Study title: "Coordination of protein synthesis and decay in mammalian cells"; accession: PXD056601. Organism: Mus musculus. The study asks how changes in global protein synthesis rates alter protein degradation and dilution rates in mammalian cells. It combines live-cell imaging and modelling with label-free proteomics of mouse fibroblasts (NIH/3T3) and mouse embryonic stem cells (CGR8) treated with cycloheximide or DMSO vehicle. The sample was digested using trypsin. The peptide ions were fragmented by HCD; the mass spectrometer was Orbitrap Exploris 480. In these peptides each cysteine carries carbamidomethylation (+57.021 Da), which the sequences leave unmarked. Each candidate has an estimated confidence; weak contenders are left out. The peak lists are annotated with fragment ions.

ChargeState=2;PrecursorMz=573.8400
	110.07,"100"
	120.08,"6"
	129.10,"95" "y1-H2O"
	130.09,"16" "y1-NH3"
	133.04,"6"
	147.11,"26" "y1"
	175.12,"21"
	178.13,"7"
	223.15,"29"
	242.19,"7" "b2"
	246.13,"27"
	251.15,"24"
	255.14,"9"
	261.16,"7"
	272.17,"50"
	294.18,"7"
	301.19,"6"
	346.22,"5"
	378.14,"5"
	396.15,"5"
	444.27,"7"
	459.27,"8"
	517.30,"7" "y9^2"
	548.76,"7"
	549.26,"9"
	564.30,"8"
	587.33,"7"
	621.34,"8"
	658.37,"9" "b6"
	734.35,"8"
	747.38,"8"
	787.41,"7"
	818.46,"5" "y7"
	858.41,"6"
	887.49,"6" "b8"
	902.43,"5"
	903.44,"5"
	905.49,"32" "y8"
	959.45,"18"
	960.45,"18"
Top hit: LKSSELQTIK
Match probability: 99%
Formula: C50H91N13O17; Monoisotopic mass: 1145.6656 Da; Explained intensity: 32%; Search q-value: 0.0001; Protein match: RNA-binding protein Raly (Raly, Q64012)
Probable co-eluting peptide: HLLGAEHGDEAQGGGLR, charge 3, m/z 572.95; its peaks: y1 175.12, b2 251.15, y5 459.27, y6 587.33, b6 621.34, y8 787.41, y9 902.43, y10 959.45